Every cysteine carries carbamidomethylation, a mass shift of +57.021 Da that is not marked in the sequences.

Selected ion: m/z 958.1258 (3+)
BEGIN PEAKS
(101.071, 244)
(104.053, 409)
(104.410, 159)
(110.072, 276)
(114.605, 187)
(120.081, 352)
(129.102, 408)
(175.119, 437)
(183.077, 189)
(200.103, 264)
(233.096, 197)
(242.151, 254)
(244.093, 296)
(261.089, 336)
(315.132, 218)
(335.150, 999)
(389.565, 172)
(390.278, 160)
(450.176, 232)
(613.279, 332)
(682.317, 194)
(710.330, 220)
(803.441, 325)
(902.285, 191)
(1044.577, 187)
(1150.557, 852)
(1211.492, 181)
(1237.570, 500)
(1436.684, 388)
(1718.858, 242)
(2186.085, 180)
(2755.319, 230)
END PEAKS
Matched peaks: 175.12 [y1 +R] | 335.15 [y2 +C] | 450.18 [y3 +D] | 1150.56 [y9] | 613.28 [b5] | 710.33 [b6 +P] | 1436.68 [b13] | 200.10 [int(AQ)] | 244.09 [int(QD)] | 315.13 [int(DAQ)] | 101.07 [imm Q] | 104.05 [imm M] | 110.07 [imm H] | 120.08 [imm F]
Assignment: M(ox)QHLSPADAQDLLAQSPETLFIDCR
Conf.: 90%
Monoisotopic mass: 2871.3531 Da
Error: +0.8 ppm
Share of listed intensity explained: 56%
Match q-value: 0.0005
Precursor neutral mass: 2871.356 Da
Order taken from the database: M1-S5, A7-L13, A14-S16, P17-I22

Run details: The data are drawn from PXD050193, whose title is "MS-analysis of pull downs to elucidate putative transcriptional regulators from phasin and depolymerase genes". Species sampled: Cupriavidus necator H16. Proteins were digested with trypsin. Measured on Q Exactive HF. Charge deconvolution was applied to those fragments whose charge was readable.